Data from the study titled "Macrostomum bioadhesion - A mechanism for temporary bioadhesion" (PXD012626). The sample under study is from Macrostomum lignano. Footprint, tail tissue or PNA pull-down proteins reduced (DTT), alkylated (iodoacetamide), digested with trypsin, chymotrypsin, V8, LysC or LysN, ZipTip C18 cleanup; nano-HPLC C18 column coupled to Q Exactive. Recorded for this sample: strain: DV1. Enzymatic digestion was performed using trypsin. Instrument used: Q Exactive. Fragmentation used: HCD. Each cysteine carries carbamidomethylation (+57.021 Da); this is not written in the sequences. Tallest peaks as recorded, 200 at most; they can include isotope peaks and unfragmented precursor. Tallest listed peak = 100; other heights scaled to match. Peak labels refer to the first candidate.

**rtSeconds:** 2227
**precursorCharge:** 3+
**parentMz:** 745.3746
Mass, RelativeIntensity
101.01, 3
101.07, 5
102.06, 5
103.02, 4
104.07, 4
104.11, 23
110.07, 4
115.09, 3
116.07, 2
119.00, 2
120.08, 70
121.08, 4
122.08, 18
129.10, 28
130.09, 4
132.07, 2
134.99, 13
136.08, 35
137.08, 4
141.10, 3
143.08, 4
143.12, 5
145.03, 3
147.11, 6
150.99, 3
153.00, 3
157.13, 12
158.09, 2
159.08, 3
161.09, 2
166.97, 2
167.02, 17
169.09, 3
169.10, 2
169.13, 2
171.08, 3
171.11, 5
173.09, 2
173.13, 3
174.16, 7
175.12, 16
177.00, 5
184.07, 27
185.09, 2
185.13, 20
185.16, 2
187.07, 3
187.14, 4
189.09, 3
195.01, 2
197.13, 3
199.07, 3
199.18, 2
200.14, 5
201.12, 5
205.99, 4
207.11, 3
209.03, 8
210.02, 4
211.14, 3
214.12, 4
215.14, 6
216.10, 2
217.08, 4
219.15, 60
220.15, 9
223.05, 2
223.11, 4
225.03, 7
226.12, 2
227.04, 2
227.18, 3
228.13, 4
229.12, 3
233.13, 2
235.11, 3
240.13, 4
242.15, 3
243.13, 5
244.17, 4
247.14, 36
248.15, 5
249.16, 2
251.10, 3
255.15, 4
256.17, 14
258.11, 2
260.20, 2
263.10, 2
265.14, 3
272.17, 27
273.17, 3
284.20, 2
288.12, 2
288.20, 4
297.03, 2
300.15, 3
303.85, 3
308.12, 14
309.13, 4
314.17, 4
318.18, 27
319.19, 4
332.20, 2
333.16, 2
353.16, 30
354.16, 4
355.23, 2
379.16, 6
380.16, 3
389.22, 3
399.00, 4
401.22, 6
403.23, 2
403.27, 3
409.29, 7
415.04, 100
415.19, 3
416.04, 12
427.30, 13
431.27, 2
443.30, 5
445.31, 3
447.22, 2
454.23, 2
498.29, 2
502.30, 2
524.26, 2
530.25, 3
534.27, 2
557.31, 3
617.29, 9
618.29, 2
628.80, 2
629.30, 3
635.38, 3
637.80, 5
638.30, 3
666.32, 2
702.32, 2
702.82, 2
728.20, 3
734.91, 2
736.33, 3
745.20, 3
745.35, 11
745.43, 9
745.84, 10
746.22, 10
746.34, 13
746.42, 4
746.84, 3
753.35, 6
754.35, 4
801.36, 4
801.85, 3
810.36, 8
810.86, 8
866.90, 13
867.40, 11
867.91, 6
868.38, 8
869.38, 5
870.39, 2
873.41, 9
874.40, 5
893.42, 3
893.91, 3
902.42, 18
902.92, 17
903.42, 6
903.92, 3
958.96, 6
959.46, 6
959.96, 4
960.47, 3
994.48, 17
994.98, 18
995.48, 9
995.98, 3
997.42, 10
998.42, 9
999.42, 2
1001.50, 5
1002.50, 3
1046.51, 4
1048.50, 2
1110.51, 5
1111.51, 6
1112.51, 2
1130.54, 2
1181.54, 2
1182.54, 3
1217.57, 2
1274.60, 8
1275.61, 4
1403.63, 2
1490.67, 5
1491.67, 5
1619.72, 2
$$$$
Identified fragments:
175.12 y1 +R
272.17 y2 +P
401.22 y3 +E
530.25 y4 +E
617.29 y5 +S
873.41 y7 +QQ
1001.50 y8 +K
1130.54 y9 +E
1217.57 y10 +S
1274.60 y11 +G
637.80 y11++
1403.63 y12 +E
702.32 y12++
1490.67 y13 +S
1619.72 y14 +E
810.36 y14++
866.90 y15++ +L
902.42 y16++ +A
958.96 y17++ +L
994.48 y18++ +A
247.14 b2 +FV
318.18 b3 +A
431.27 b4 +L
502.30 b5 +A
158.09 y1-NH3
255.15 y2-NH3
628.80 y11-H2O++
801.36 y14-H2O++
893.42 y16-H2O++
219.15 a2
403.27 a4
256.17 ALA internal
284.20 VAL internal
314.17 ALE internal
355.23 VALA internal
101.07 immonium Q
102.06 immonium E
120.08 immonium F
121.08 immonium F 13C
220.15 a2 13C
248.15 b2 13C
273.17 y2 13C
319.19 b3 13C
629.30 y11-H2O++ 13C
638.30 y11++ 13C
702.82 y12++ 13C
801.85 y14-H2O++ 13C
810.86 y14++ 13C
867.40 y15++ 13C
867.91 y15++ 13C2
874.40 y7 13C
893.91 y16-H2O++ 13C
902.92 y16++ 13C
903.42 y16++ 13C2
903.92 y16++ 13C3
959.46 y17++ 13C
959.96 y17++ 13C2
960.47 y17++ 13C3
994.98 y18++ 13C
995.48 y18++ 13C2
995.98 y18++ 13C3
1002.50 y8 13C
1275.61 y11 13C
1491.67 y13 13C
Peptide candidates:
* FVALALESEGSEKQQSEEPR 90%
Formula: C95H152N26O36
Precursor mass error: +7.0 ppm
Share of listed intensity explained: 41%
Bonds covered: 17 of 19
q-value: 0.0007
Order not fixed by the main ion series: F1-V2
Apparently also in the isolation window: SGYALEDSSGFAER [z=2] - b3 308.12, b4 379.16, y6 666.32, y7 753.35, y8 868.38, y9 997.42, y10 1110.51, y11 1181.54